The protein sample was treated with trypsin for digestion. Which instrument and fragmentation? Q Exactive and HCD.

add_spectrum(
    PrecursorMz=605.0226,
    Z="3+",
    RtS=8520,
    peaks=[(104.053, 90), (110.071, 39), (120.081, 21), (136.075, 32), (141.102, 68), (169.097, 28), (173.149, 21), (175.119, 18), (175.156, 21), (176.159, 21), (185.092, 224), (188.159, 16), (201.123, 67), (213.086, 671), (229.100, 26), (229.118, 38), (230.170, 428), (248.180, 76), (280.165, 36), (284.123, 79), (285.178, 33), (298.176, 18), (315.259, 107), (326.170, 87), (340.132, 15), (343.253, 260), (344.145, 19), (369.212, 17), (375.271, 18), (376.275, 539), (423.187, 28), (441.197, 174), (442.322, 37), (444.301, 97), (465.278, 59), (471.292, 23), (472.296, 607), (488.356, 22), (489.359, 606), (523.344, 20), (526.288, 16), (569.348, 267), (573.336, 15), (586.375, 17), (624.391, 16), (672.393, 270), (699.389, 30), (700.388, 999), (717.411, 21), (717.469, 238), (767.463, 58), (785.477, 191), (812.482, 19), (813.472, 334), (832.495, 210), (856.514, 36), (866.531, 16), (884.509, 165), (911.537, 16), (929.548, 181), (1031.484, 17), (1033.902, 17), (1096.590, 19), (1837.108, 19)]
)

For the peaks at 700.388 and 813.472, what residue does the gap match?
They sit 113.084 apart, and that matches leucine or isoleucine (L/I) (residue mass 113.084).

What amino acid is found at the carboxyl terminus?
That is lysine (K).

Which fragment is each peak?
376.275 y1
489.359 y2
717.469 y4
832.495 y5
929.548 y6
465.278 y6^2
343.253 b1
472.296 b2
569.348 b3
700.388 b4
813.472 b5
884.509 b6
1096.590 b8
586.375 y3-18
911.537 y6-18
315.259 a1
444.301 a2
672.393 a4
785.477 a5
856.514 a6
141.102 int. AP-28
169.097 int. AP
185.092 int. PD-28
201.123 int. DL-28
213.086 int. PD
229.100 int. PM
229.118 int. DL
284.123 int. APD
326.170 int. PDL
344.145 int. DLD
441.197 int. PDLD
104.053 M immonium
230.170 intact tag

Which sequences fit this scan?
(+229.16)-LEPMIAPDLDLK(+229.16) (confidence 99%)

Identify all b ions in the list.
b1, b2, b3, b4, b5, b6 and b8.